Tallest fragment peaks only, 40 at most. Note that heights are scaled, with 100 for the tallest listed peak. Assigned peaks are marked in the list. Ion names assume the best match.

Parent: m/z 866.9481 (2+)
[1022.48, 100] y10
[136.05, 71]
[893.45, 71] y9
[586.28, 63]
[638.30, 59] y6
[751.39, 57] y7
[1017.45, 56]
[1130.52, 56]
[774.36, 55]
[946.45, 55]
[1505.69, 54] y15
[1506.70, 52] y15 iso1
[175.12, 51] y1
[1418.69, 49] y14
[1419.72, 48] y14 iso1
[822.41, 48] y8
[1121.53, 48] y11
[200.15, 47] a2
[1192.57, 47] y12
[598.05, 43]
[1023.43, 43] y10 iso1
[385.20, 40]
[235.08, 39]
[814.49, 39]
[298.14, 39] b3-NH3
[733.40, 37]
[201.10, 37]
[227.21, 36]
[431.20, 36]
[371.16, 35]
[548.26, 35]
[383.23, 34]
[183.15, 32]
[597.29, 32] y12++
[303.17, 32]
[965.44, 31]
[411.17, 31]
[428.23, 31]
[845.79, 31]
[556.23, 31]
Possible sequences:
1) QVSPEAVEAALAFGSTR (prob. 99%)
Modifications: none
Elemental formula: C75H121N21O26
Calculated mass: 1731.8792 Da
Precursor error: +1.4 ppm
Cleavages seen: 10 of 16
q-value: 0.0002
Source protein: Substrate-binding region of ABC-type glycine betaine transport system (Tery_4110, Q10XA6)
Location: 201-217
Taxon: Trichodesmium erythraeum
Stretches of unproven order: Q1-V2, P4-E5, A12-T16

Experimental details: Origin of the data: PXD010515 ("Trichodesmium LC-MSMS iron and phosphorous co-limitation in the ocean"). Species: Trichodesmium erythraeum IMS101. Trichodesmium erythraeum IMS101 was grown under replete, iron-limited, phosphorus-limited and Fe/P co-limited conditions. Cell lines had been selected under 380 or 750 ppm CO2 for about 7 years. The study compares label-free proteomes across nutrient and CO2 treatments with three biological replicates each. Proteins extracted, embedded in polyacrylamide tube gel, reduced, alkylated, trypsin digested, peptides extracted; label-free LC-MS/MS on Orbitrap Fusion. Recorded for this sample: strain: IMS101. The digesting enzyme was trypsin. Recorded on Orbitrap Fusion. Expect fragment mass errors of up to 0.5 m/z.